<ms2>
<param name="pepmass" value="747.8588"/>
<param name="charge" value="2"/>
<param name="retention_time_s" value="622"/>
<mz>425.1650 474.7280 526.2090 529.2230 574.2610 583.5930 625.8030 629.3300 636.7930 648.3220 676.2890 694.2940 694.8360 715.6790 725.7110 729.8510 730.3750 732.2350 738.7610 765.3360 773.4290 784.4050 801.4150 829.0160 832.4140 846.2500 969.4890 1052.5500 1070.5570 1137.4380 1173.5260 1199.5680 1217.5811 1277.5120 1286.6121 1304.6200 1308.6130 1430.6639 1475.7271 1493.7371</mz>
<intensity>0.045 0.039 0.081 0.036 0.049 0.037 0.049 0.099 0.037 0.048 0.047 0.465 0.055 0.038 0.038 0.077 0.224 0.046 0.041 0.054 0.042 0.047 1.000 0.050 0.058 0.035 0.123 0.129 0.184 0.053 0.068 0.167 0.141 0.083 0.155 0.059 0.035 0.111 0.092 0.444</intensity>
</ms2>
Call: SVGRQTTAPATM(+15.99)STA (prob. 0.99)
Mods: oxidation on M12
Chemical formula: C59H103N19O24S
Theoretical neutral mass: 1493.7144 Da
Error: -7.6 ppm
Backbone bonds with an ion: 8 of 14
Source protein: Calcium/calmodulin-dependent protein kinase type II subunit beta (Camk2b, P08413)
Organism: Rattus norvegicus
Neutral mass: 1493.703 Da
Order not fixed by the main ion series: S1-V2, G3-T6, P9-A10, T14-A15
Ion assignments: [(425.17, "y4"), (526.21, "y5 +T"), (694.29, "y7 +PA"), (765.34, "y8 +A"), (1308.61, "y13"), (629.33, "b6"), (730.38, "b7 +T"), (801.42, "b8 +A"), (969.49, "b10 +PA"), (1070.56, "b11 +T"), (1217.58, "b12 +M(+15.99)"), (1304.62, "b13 +S"), (676.29, "y7-H2O"), (784.41, "b8-NH3"), (1052.55, "b11-H2O"), (1199.57, "b12-H2O"), (1286.61, "b13-H2O"), (694.84, "b14-NH3^2+"), (773.43, "a8")]

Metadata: The sample was prepared from Rattus norvegicus. Released neuropeptides captured on C18 microbeads placed on striatal slices, eluted and analysed by nanoLC-nanoESI-TIMS-MS/MS on a Bruker timsTOF Pro 2. Experimental condition: material: striatal slice releasate; extract: C18 microbead capture. The peptides were analyzed without enzymatic digestion. Recorded on timsTOF Pro 2.